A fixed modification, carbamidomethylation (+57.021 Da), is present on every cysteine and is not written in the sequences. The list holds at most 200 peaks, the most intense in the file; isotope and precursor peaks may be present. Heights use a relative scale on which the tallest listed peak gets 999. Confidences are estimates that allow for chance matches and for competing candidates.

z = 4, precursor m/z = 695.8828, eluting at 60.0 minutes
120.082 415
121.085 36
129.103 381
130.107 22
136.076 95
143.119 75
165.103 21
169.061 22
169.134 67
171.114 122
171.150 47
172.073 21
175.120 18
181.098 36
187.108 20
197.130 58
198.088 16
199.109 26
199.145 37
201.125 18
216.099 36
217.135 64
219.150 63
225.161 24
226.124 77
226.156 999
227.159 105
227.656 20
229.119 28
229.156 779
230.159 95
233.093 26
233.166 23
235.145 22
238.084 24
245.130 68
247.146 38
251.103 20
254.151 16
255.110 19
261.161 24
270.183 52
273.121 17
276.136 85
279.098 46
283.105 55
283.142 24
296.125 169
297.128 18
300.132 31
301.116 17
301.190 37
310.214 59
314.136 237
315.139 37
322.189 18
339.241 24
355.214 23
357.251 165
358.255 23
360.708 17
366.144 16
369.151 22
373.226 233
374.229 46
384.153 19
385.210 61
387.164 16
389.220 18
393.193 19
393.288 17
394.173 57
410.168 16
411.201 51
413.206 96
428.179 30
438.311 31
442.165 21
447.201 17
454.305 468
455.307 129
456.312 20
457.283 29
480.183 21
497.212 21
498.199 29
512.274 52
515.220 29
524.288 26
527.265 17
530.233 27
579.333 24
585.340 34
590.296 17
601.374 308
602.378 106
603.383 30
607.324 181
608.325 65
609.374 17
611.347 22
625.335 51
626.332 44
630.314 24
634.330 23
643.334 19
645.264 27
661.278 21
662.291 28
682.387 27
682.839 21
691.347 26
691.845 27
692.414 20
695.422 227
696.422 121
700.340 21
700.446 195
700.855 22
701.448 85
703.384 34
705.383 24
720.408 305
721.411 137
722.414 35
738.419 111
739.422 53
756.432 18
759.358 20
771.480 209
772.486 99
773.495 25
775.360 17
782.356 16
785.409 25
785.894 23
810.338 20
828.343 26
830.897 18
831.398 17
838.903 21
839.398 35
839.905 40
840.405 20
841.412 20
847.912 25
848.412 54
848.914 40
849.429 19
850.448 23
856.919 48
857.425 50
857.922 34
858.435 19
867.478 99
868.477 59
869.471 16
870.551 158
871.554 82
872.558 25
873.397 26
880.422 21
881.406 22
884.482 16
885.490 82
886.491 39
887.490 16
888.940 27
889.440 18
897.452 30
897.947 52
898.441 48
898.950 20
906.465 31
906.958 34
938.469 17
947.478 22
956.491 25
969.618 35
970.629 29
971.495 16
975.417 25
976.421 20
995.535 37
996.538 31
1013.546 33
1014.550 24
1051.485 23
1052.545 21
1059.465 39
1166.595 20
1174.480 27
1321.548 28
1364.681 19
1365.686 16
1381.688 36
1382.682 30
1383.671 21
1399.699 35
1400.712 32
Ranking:
- EGNKPVLFQGNTNPTDVVVAVFPKPL (confidence 99%)
Elemental formula: C128H202N32O37 | Precursor mass error: +4.0 ppm | Explained intensity: 75% | Cleavages seen: 16 of 25 | Protein's organism: Homo sapiens | Measured neutral mass: 2779.502 Da | Stretches of unproven order: E1-N3, K4-V6, G10-T12, P14-D16, P25-L26
Annotation: int KP (226.156) | y2 (229.156) | y4 (454.305) | immonium F (120.082) | y5 (601.374) | b7-H2O (720.408) | int PTD (314.136) | int FPK (373.226) | y7 (771.480) | y6 (700.446) | b6-H2O (607.324) | int PTD-H2O (296.125) | y3 (357.251) | y8 (870.551) | b7-H2O+i (721.411) | y4+i (455.307) | int VA (171.114) | b7 (738.419) | y5+i (602.378) | int KP+i (227.159) | y7+i (772.486) | b8-H2O (867.478) | int PTDV (413.206) | y2+i (230.159) | y6+i (701.448) | int FQ (276.136) | b8 (885.490) | y8+i (871.554) | int VA-CO (143.119) | int FP (245.130) | int PV-CO (169.134) | b6-H2O+i (608.325) | int FP-CO (217.135) | int VF-CO (219.150) | int PVL (310.214) | b8-H2O+i (868.477) | int PV (197.130) | b3-H2O (283.105) | b16-NH3²⁺ (848.412) | b7+i (739.422) | int VVA (270.183) | b17-NH3²⁺ (897.947) | int PTDVV (512.274) | b6 (625.335) | b4-H2O (411.201) | b16²⁺+i (857.425) | b16²⁺ (856.919) | b17-NH3²⁺+i (898.441) | int VV-CO (171.150) | int FPK+i (374.229) | b16-NH3²⁺+i (848.914) | b8+i (886.491) | int VF (247.146) | b9-H2O (995.535) | int VV (199.145) | int PTD+i (315.139) | y5²⁺ (301.190) | int PT-H2O (181.098) | b13-H2O (1381.688) | int NT (216.099) | immonium F+i (121.085) | b13 (1399.699) | y9 (969.618) | b7-H2O+2i (722.414) | int PVLFQ (585.340) | b16²⁺+2i (857.922) | b9 (1013.546) | b13+i (1400.712) | int QGN (300.132) | b9-H2O+i (996.538) | int KPVL (438.311) | b17-H2O²⁺ (897.452) | int NPTD (428.179) | b13-H2O+i (1382.682) | y5+2i (603.383) | int PVLF (457.283) | y9+i (970.629) | b13-NH3²⁺ (691.845) | b13-H2O²⁺ (691.347) | int PT (199.109) | y8+2i (872.558) | y7+2i (773.495) | b16-H2O²⁺ (847.912) | int LF (261.161) | b9+i (1014.550) | y3-H2O (339.241) | int LF-CO (233.166) | y3+i (358.255) | b12-H2O²⁺ (634.330) | int PTDVVV (611.347) | b2-H2O (169.061) | b18-NH3²⁺ (947.478) | int GN (172.073) | y4+2i (456.312) | b11-H2O (1166.595) | y4²⁺ (227.656) | b17-NH3²⁺+2i (898.950) | b12²⁺ (643.334) | int LFQ (389.220) | int PTD-H2O+i (297.128) | a3 (273.121) | int FQGN (447.201) | b7-H2O²⁺ (360.708) | b3 (301.116) | int GNTN (387.164) | int NT-H2O (198.088) | y17²⁺ (884.482) | b8+2i (887.490)

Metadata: Organism: Homo sapiens. The fragmentation method was HCD.